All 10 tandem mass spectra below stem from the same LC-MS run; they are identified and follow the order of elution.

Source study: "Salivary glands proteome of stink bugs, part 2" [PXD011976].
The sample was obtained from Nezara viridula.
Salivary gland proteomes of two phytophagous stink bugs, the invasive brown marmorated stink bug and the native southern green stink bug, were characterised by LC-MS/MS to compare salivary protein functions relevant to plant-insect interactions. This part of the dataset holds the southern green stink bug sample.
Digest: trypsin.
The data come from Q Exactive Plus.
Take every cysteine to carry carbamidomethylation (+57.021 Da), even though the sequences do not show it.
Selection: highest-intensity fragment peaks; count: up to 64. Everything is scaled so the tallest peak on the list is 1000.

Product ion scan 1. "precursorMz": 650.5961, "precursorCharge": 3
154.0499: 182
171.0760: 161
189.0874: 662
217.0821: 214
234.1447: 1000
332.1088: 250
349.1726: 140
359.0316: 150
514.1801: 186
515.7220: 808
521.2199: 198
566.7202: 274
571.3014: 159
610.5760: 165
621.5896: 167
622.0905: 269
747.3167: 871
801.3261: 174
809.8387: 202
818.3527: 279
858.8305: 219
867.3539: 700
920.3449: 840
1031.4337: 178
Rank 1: SEDANHEHPDAPEGDDSK 0.90
PTMs: none | Measured neutral mass: 1948.766 Da
Peak identities: a_2 at 189.0874; b_2 at 217.0821; y_2 at 234.1447; b_3 at 332.1088; y_3 at 349.1726; internal PEGDD at 514.1801; y_10^2 at 515.7220; y_5 at 521.2199; b_10^2 at 566.7202; y_17^3 at 621.5896; y_7 at 747.3167; y_8-NH3 at 801.3261; y_15^2 at 809.8387; y_8 at 818.3527; b_16^2 at 858.8305; y_16^2 at 867.3539; b_8 at 920.3449

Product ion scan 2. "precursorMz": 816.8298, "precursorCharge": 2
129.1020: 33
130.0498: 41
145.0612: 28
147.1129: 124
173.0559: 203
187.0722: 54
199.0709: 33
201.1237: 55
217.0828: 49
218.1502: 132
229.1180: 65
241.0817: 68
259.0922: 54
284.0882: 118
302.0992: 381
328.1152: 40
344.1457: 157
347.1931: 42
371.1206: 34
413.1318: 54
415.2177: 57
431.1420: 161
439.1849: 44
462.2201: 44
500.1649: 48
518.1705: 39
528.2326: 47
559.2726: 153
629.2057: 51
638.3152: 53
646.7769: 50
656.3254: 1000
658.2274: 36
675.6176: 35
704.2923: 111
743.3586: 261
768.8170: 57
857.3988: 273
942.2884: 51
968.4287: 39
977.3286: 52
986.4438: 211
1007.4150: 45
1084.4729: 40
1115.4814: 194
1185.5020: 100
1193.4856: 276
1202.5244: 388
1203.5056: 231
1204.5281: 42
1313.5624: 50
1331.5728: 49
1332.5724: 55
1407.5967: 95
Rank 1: DGEESEENSPPDEAK 0.99
PTMs: none | Measured neutral mass: 1631.645 Da
Peak identities: y_1-H2O at 129.1020; a_2 at 145.0612; y_1 at 147.1129; b_2 at 173.0559; internal GE at 187.0722; internal ES-H2O at 199.0709; y_2-NH3 at 201.1237; internal ES at 217.0828; y_2 at 218.1502; internal EE-H2O at 241.0817; internal EE at 259.0922; b_3-H2O at 284.0882; b_3 at 302.0992; y_3 at 347.1931; b_4-H2O at 413.1318; b_4 at 431.1420; internal PPDE at 439.1849; y_4 at 462.2201; b_5-H2O at 500.1649; b_5 at 518.1705; y_5 at 559.2726; b_6-H2O at 629.2057; y_6-H2O at 638.3152; y_6 at 656.3254; y_7 at 743.3586; y_8 at 857.3988; y_9-H2O at 968.4287; b_9 at 977.3286; y_9 at 986.4438; y_10 at 1115.4814; y_11-NH3 at 1185.5020; y_11 at 1202.5244; y_12-H2O at 1313.5624; y_12 at 1331.5728; y_12 13C at 1332.5724

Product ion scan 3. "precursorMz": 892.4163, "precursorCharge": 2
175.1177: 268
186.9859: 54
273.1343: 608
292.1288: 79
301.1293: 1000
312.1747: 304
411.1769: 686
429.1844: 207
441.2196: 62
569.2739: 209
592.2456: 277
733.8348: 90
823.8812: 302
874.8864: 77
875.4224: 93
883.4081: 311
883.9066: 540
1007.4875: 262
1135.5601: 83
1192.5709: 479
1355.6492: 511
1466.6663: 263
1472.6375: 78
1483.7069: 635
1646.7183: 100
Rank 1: HYQYGQNPNIQEHR 0.99
PTMs: none | Measured neutral mass: 1782.818 Da
Peak identities: y_1 at 175.1177; a_2 at 273.1343; internal YQ at 292.1288; b_2 at 301.1293; y_2 at 312.1747; b_3-H2O at 411.1769; b_3 at 429.1844; y_3 at 441.2196; y_4 at 569.2739; b_4 at 592.2456; y_12-NH3^2 at 733.8348; y_13^2 at 823.8812; precursor-H2O^2 at 883.4081; precursor-NH3^2 at 883.9066; y_8 at 1007.4875; y_9 at 1135.5601; y_10 at 1192.5709; y_11 at 1355.6492; y_12-NH3 at 1466.6663; b_12 at 1472.6375; y_12 at 1483.7069

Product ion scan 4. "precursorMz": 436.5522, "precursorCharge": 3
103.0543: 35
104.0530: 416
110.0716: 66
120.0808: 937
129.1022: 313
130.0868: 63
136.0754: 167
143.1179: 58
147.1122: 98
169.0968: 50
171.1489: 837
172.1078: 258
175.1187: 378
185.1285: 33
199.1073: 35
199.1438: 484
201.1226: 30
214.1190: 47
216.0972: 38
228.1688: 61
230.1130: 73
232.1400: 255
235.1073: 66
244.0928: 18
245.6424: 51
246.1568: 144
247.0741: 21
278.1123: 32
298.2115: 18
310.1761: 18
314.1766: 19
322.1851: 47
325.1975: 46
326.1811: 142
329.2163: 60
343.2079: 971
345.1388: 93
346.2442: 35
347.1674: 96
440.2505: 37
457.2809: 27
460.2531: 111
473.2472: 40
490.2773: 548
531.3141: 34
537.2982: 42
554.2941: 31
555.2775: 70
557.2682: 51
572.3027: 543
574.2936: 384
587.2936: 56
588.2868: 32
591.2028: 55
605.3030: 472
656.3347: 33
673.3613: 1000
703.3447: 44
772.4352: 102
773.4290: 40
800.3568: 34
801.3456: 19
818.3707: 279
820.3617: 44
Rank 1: KVTQDMDFPAR 0.99
PTMs: none | Measured neutral mass: 1306.635 Da
Peak identities: M immonium at 104.0530; F immonium at 120.0808; internal PA at 169.0968; y_3^2 at 172.1078; y_1 at 175.1187; internal VT at 201.1226; internal QD-CO at 216.0972; b_2 at 228.1688; internal TQ at 230.1130; internal QD at 244.0928; y_4^2 at 245.6424; y_2 at 246.1568; internal DM at 247.0741; y_3-H2O at 325.1975; y_3-NH3 at 326.1811; b_3 at 329.2163; y_3 at 343.2079; internal TQD at 345.1388; b_4-NH3 at 440.2505; b_4 at 457.2809; y_4-NH3 at 473.2472; y_4 at 490.2773; b_5-H2O at 554.2941; b_5-NH3 at 555.2775; b_5 at 572.3027; y_5-H2O at 587.2936; y_5 at 605.3030; b_6 at 703.3447; b_7-H2O at 800.3568; b_7-NH3 at 801.3456; b_7 at 818.3707

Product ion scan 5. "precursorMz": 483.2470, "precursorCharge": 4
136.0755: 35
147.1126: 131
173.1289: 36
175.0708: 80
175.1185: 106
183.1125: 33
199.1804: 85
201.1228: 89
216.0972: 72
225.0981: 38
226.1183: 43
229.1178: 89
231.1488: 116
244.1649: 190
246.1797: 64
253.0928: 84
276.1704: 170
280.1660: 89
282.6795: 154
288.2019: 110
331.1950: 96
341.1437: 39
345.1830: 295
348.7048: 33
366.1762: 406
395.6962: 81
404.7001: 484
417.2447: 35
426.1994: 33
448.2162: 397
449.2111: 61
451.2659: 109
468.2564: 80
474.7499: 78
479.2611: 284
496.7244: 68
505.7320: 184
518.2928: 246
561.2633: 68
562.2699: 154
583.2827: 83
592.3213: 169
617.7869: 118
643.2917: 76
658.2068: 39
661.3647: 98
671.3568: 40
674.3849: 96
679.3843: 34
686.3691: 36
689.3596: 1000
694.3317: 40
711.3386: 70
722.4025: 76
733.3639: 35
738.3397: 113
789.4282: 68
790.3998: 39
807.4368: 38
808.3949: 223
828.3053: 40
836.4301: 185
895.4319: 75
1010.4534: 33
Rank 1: LDHIISQLDSPQDHSPK 0.99
PTMs: none | Measured neutral mass: 1928.959 Da
Peak identities: y_1 at 147.1126; a_2 at 201.1228; internal SQ at 216.0972; internal HS at 225.0981; y_4-NH3^2 at 226.1183; b_2 at 229.1178; y_2 at 244.1649; internal DH at 253.0928; y_3 at 331.1950; internal PQD at 341.1437; b_3 at 366.1762; y_7-H2O^2 at 395.6962; y_7^2 at 404.7001; y_8^2 at 448.2162; a_4 at 451.2659; y_4 at 468.2564; b_4 at 479.2611; y_9-H2O^2 at 496.7244; y_9^2 at 505.7320; y_10^2 at 562.2699; y_5 at 583.2827; y_11-NH3^2 at 617.7869; b_6-H2O at 661.3647; y_6 at 711.3386; b_7-H2O at 789.4282; b_7 at 807.4368; y_7 at 808.3949; y_8 at 895.4319; y_9 at 1010.4534

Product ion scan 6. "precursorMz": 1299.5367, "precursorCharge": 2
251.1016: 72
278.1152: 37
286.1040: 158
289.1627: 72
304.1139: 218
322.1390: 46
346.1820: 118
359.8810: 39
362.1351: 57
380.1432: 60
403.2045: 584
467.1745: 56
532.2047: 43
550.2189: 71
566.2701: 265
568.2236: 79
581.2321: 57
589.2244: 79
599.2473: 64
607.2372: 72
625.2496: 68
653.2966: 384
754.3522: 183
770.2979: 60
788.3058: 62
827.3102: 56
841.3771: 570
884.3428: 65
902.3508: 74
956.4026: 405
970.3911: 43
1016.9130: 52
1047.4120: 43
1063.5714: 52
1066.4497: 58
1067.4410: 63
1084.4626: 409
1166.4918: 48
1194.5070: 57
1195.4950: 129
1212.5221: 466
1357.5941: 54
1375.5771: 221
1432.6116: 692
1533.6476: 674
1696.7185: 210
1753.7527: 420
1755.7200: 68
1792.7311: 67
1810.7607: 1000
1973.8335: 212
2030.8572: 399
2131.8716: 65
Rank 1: STDYTGYGGYTGYQQDSTSYGGGGR 0.99
PTMs: none | Measured neutral mass: 2597.059 Da
Peak identities: internal SY at 251.1016; internal GYG at 278.1152; b_3-H2O at 286.1040; y_3 at 289.1627; b_3 at 304.1139; internal YTG at 322.1390; y_4 at 346.1820; internal TDY-H2O at 362.1351; internal TDY at 380.1432; y_5 at 403.2045; b_4 at 467.1745; b_5-H2O at 550.2189; y_6 at 566.2701; b_5 at 568.2236; b_6-H2O at 607.2372; b_6 at 625.2496; y_7 at 653.2966; y_8 at 754.3522; b_7-H2O at 770.2979; b_7 at 788.3058; b_8-H2O at 827.3102; y_9 at 841.3771; b_9-H2O at 884.3428; b_9 at 902.3508; y_10 at 956.4026; b_10-H2O at 1047.4120; y_21^2 at 1066.4497; y_11-NH3 at 1067.4410; y_11 at 1084.4626; y_12-H2O at 1194.5070; y_12-NH3 at 1195.4950; y_12 at 1212.5221; y_13-H2O at 1357.5941; y_13 at 1375.5771; y_14 at 1432.6116; y_15 at 1533.6476; y_16 at 1696.7185; y_17 at 1753.7527; y_18-H2O at 1792.7311; y_18 at 1810.7607; y_19 at 1973.8335; y_20 at 2030.8572; y_21 at 2131.8716

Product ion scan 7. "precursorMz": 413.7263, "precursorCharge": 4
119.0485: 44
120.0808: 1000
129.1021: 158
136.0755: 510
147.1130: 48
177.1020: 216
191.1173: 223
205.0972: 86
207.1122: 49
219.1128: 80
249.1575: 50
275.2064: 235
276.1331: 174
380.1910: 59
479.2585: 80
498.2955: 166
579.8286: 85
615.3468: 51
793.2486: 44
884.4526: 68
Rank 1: AFGFAYLEHLLDKK 0.99
PTMs: none | Measured neutral mass: 1650.876 Da
Peak identities: F immonium at 120.0808; y_1-H2O at 129.1021; Y immonium at 136.0755; y_1 at 147.1130; internal FG-CO at 177.1020; a_2 at 191.1173; internal FG at 205.0972; b_2 at 219.1128; y_2 at 275.2064; b_3 at 276.1331; internal LEH at 380.1910; internal HLLD at 479.2585; y_8^2 at 498.2955; y_9^2 at 579.8286; y_10^2 at 615.3468

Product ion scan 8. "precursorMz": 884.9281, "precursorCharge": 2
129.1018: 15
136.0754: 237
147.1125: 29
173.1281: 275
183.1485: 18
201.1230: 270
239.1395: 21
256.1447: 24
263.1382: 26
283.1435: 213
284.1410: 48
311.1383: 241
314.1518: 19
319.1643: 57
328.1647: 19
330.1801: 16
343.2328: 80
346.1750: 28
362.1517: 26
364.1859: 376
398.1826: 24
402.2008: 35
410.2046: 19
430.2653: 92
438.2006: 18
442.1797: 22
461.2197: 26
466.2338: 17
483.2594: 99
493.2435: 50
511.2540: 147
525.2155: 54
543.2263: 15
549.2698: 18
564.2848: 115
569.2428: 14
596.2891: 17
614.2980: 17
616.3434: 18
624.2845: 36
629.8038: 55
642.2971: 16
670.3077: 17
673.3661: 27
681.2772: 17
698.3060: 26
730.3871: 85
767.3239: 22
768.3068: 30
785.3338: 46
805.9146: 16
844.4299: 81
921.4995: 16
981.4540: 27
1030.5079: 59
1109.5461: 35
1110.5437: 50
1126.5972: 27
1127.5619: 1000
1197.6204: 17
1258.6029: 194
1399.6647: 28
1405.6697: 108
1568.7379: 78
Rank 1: TVYFMPWNGGWSPVK 0.99
PTMs: none | Measured neutral mass: 1767.842 Da
Peak identities: y_1-H2O at 129.1018; Y immonium at 136.0754; y_1 at 147.1125; a_2 at 173.1281; b_2 at 201.1230; internal PW-CO at 256.1447; internal VY at 263.1382; internal YF-CO at 283.1435; internal PW at 284.1410; internal YF at 311.1383; y_3 at 343.2328; b_3-H2O at 346.1750; b_3 at 364.1859; internal PWN at 398.1826; internal VYF at 410.2046; y_4 at 430.2653; internal YFM at 442.1797; a_4 at 483.2594; b_4-H2O at 493.2435; b_4 at 511.2540; y_10^2 at 564.2848; a_5 at 614.2980; y_5 at 616.3434; b_5-H2O at 624.2845; y_11^2 at 629.8038; b_5 at 642.2971; y_6 at 673.3661; internal PWNGGW at 698.3060; y_7 at 730.3871; y_8 at 844.4299; y_9 at 1030.5079; y_10-H2O at 1109.5461; y_10-NH3 at 1110.5437; y_10 at 1127.5619; y_11 at 1258.6029; y_12 at 1405.6697; y_13 at 1568.7379

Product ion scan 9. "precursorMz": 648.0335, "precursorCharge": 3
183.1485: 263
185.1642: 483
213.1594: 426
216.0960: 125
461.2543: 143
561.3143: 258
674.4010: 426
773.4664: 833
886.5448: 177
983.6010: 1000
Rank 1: VLAFDPTSQPIVLCLLR 0.90
PTMs: only the fixed ones | Measured neutral mass: 1941.079 Da
Peak identities: a_2 at 185.1642; b_2 at 213.1594; internal SQ at 216.0960; y_4 at 561.3143; y_5 at 674.4010; y_6 at 773.4664; y_7 at 886.5448; y_8 at 983.6010

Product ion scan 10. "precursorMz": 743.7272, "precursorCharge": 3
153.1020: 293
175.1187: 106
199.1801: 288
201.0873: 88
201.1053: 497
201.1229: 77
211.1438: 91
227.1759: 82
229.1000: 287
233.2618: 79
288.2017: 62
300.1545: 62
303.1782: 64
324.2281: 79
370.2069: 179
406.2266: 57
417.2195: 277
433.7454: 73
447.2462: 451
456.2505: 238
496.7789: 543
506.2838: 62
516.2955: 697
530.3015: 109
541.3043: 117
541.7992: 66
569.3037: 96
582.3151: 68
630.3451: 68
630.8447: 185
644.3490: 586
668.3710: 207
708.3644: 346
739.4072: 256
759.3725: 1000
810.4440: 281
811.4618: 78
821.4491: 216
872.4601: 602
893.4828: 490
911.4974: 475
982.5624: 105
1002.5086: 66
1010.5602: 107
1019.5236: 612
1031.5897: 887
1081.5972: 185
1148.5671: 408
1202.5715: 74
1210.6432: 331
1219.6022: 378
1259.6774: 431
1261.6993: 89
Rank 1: SRVPEVAATVAEFLDNLNQR 0.99
PTMs: none | Measured neutral mass: 2228.160 Da
Peak identities: y_1 at 175.1187; internal AE at 201.0873; internal TV at 201.1229; internal EVA at 300.1545; y_2 at 303.1782; b_7^2 at 370.2069; y_3 at 417.2195; b_9-H2O^2 at 447.2462; b_9^2 at 456.2505; b_10-H2O^2 at 496.7789; y_4 at 530.3015; b_11^2 at 541.3043; b_5 at 569.3037; y_5 at 644.3490; b_6 at 668.3710; b_7 at 739.4072; y_6 at 759.3725; b_8 at 810.4440; y_7 at 872.4601; b_9-H2O at 893.4828; b_9 at 911.4974; a_10 at 982.5624; b_10 at 1010.5602; y_8 at 1019.5236; b_11 at 1081.5972; y_9 at 1148.5671; y_10-NH3 at 1202.5715; b_12 at 1210.6432; y_10 at 1219.6022